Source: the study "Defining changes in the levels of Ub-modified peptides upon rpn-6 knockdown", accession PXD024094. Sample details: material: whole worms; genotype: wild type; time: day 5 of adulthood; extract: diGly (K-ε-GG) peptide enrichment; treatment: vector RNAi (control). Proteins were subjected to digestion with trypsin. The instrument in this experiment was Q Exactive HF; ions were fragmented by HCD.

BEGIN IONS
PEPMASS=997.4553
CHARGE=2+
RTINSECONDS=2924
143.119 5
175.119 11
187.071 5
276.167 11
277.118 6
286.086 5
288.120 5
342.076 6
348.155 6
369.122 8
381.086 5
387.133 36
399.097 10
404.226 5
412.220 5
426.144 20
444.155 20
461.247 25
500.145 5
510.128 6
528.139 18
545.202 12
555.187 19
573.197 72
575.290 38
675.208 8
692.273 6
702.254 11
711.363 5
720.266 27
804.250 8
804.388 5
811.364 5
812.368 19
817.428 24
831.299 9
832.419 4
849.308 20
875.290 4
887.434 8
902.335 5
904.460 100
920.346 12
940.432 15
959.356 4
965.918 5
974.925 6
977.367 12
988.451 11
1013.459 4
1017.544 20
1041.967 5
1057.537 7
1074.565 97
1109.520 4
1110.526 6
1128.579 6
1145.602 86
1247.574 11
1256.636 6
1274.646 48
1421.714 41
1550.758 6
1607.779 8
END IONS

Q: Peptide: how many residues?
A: Length: 17 residues.

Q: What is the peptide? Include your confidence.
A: C[+125.0477]GTGEFEAGISK[+114.0429]NGQTR (0.99)

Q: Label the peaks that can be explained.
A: 175.119: y1 | 187.071: internal-GE | 276.167: y2 | 277.118: internal-EF | 286.086: b2 | 288.120: internal-TGE | 348.155: internal-FEA | 369.122: b3-18 | 387.133: b3 | 404.226: y3 | 426.144: b4-18 | 444.155: b4 | 461.247: y4 | 545.202: a5 | 555.187: b5-18 | 573.197: b5 | 575.290: y5 | 692.273: a6 | 702.254: b6-18 | 711.363: y12^2 | 720.266: b6 | 804.388: y14^2 | 817.428: y6 | 831.299: b7-18 | 849.308: b7 | 887.434: y7-17 | 902.335: b8-18 | 904.460: y7 | 920.346: b8 | 959.356: b9-18 | 977.367: b9 | 988.451: prec-18^2 | 1017.544: y8 | 1057.537: y9-17 | 1074.565: y9 | 1128.579: y10-17 | 1145.602: y10 | 1256.636: y11-18 | 1274.646: y11 | 1421.714: y12 | 1550.758: y13 | 1607.779: y14

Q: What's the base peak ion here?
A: m/z 904.460: y7, the last 7 residues (SKNGQTR), charge 1+.

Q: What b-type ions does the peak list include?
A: b2, b3, b4, b5, b6, b7, b8 and b9.